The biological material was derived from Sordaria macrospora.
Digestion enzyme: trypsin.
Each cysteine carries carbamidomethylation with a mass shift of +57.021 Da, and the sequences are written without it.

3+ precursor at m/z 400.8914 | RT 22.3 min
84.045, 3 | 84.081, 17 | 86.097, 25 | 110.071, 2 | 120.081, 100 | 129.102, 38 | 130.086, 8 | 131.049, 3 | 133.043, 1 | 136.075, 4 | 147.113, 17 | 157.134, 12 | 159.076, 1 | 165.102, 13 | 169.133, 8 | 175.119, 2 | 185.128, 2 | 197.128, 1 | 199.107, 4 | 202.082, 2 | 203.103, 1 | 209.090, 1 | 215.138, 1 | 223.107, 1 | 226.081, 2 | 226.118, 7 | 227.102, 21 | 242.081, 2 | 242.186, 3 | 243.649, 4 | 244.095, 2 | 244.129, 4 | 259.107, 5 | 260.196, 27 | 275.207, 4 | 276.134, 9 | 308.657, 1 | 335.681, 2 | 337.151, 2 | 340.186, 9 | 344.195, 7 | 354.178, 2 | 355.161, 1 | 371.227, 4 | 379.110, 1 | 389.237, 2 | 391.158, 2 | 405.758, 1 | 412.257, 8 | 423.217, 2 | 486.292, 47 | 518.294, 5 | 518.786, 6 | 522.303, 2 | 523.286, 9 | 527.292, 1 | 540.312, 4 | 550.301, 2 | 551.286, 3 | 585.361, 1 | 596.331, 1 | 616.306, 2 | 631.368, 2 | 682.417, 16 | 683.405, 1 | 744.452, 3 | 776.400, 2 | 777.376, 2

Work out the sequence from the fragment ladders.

The 3+ precursor ion, m/z 400.8914, has neutral mass 1199.652 Da.

y series, C-terminal end first, starting from the mass of water plus a proton (19.018):
y1 147.113: +128.095 = K
y2 260.196: +113.083 = L/I
y3 389.237: +129.041 = E
y4 486.292: +97.055 = P
y5 585.361: +99.069 = V
y6 682.417: +97.056 = P
Mass difference, last y ion to MH+: 518.24 = a gap of unknown composition

b series from the N-terminal end, starting value H+ (1.007):
b2 276.134: +275.127 = a gap consistent with F + Q, or K + M(+15.99)
b3 391.158: +115.024 = D
b5 616.306: +225.148 = a gap consistent with K + P

b 391.158 plus y 682.417 differs from the neutral mass plus two protons by 128.09 = K

The steps fix <275.127>DKPVPELK, where a mass stands for residues that they leave open. Any L could be I.

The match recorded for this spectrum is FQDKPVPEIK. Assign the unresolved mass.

FQ accounts for the 275.127 gap (calc. 275.127).
Peptide mass: 1199.655 Da (calculated).

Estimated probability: 99%
Peak annotations: 147.113 -> y1, 260.196 -> y2, 389.237 -> y3, 486.292 -> y4, 243.649 -> y4^2, 585.361 -> y5, 682.417 -> y6, 405.758 -> y7^2, 527.292 -> y9^2, 276.134 -> b2, 391.158 -> b3, 616.306 -> b5, 308.657 -> b5^2, 129.102 -> y1-18, 130.086 -> y1-17, 242.186 -> y2-18, 371.227 -> y3-18, 518.294 -> y9-18^2, 259.107 -> b2-17, 169.133 -> int. PV-28, 197.128 -> int. PV, 199.107 -> int. PE-28, 209.090 -> int. PE-18, 227.102 -> int. PE, 244.095 -> int. QD, 244.129 -> int. DK, 340.186 -> int. PEI, 84.045 -> Imm-E-18, 84.081 -> Imm-K-17, 86.097 -> Imm-L/I, 120.081 -> Imm-F